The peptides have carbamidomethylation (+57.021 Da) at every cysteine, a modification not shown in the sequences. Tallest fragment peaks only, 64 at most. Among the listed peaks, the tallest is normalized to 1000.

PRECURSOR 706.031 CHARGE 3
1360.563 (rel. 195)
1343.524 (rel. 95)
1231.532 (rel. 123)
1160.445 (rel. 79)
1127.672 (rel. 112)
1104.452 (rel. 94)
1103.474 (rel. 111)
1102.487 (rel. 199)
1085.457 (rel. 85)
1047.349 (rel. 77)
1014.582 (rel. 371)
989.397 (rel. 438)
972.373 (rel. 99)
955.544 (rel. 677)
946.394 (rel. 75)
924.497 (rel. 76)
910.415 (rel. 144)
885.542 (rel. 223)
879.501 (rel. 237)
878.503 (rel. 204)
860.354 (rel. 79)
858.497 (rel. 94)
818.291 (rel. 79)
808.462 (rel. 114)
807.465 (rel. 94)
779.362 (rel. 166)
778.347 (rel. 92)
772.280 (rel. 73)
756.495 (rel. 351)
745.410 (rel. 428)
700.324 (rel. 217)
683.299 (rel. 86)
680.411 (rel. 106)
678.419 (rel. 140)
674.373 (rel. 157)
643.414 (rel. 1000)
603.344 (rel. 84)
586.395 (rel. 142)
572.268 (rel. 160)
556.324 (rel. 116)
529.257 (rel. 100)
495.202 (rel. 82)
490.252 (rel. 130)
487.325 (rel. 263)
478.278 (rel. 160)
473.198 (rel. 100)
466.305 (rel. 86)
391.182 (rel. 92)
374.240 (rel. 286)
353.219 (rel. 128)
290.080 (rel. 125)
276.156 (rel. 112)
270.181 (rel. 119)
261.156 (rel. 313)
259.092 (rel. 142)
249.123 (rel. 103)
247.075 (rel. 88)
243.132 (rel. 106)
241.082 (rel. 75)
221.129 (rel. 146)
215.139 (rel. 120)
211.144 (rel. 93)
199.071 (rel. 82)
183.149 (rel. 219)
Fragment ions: 261.156 = y2+, 374.240 = y3+, 487.325 = y4+, 586.395 = y5+, 643.414 = y6+, 756.495 = y7+, 885.542 = y8+, 1014.582 = y9+, 1127.672 = y10+, 473.198 = b4+, 572.268 = b5+, 700.324 = b6+, 860.354 = b7+, 989.397 = b8+, 495.202 = b8++, 1102.487 = b9+, 1231.532 = b10+, 1360.563 = b11+, 683.299 = b6-NH3+, 972.373 = b8-NH3+, 1085.457 = b9-NH3+, 1343.524 = b11-NH3+, 215.139 = internal-EI-CO, 241.082 = internal-EE-H2O, 243.132 = internal-EI, 259.092 = internal-EE, 270.181 = internal-LGV, 290.080 = internal-CE
Peptide: [Carbamyl]-KGDEVQCEIEELGVIINK
Assignment confidence: very strong
Modifications: carbamylation on the N-terminus
Molecular formula: C89H150N24O33S
Cleavages seen: 13 of 17

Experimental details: Taxonomy: Homo sapiens. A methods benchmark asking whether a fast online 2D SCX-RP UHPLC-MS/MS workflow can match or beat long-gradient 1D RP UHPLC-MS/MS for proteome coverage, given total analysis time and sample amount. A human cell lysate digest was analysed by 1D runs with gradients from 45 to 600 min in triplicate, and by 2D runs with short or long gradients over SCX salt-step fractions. Experimental condition: run type: fraction series; material: cell lysate tryptic digest; method: 2D SCX-RP UHPLC-MS/MS, long gradients; fraction: SCX 10 mM salt step. Proteins were cut into peptides with trypsin. Fragmentation: HCD.